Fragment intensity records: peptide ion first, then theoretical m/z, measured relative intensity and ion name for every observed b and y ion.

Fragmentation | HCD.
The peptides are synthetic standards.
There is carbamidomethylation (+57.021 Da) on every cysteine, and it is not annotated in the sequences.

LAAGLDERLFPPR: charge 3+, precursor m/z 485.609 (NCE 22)
185.13 18 b2
256.17 2 b3
369.22 2 y3
457.76 8 y7^2
515.28 3 y8^2
571.82 3 y9^2
600.33 18 y10^2
635.85 100 y11^2
671.37 36 y12^2

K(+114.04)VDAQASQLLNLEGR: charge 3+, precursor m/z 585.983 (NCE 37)
175.12 12 y1
232.14 37 y2
264.64 4 b4^2
328.67 15 b5^2
342.21 11 b2
361.18 18 y3
364.19 9 b6^2
407.71 4 b7^2
457.24 14 b3
474.27 28 y4
528.28 20 b4
588.31 96 y5
656.34 41 b5
701.39 100 y6
727.37 24 b6
814.48 58 y7
942.46 23 b8
1029.57 8 y9
1055.55 5 b9
1100.61 4 y10

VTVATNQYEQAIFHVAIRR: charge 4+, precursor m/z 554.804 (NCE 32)
175.12 21 y1
201.12 39 b2
300.19 4 b3
371.23 8 b4
376.24 5 y6^2
449.77 18 y7^2
472.28 3 b5
506.31 18 y8^2
541.83 40 y9^2
605.86 71 y10^2
670.38 100 y11^2
706.38 4 y18^3
714.38 9 b7
751.91 75 y12^2
815.94 21 y13^2
872.97 21 y14^2
923.49 24 y15^2
959.01 30 y16^2

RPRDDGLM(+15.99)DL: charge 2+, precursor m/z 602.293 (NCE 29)
132.10 2 y1
247.13 6 y2
254.16 7 b2
320.66 33 b5^2
394.16 10 y3
405.71 4 b7^2
410.26 4 b3
479.23 7 b8^2
525.29 16 b4
536.75 100 b9^2
564.27 8 y5
640.32 22 b5
679.30 5 y6
950.42 4 y8
1047.48 4 y9

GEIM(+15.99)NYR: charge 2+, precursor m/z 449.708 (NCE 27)
175.12 12 y1
187.07 39 b2
300.13 4 y4^2
300.16 8 b3
338.18 12 y2
356.68 65 y5^2
447.19 3 b4
452.23 58 y3
599.26 100 y4
712.34 56 y5